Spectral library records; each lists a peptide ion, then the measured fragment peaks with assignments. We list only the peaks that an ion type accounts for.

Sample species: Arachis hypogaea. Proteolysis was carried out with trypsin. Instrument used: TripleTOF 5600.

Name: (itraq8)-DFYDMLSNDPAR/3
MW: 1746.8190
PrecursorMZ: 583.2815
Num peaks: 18
104.051 6 immonium M
136.074 54 immonium Y
158.092 12 y1-NH3
169.098 9 internal-PA
175.118 43 y1
229.128 7 y2-NH3
326.183 28 y3-NH3
343.207 100 y3
420.237 81 b1
458.245 6 y4
539.306 11 a2
567.313 30 b2
642.277 6 y6-NH3
659.311 46 y6
730.361 10 b3
772.401 13 y7
845.393 87 b4
976.439 10 b5
Probability correct: 0.99

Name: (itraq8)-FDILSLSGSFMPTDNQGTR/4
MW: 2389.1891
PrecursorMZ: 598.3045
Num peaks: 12
175.117 13 y1
305.210 16 intact tag
452.276 16 b1
567.308 100 b2
575.280 26 y5
680.396 34 b3
791.369 22 y7
793.484 12 b4
862.488 23 b5-H2O
871.389 13 y8-NH3
888.423 47 y8
1019.454 13 y9
Probability correct: 0.99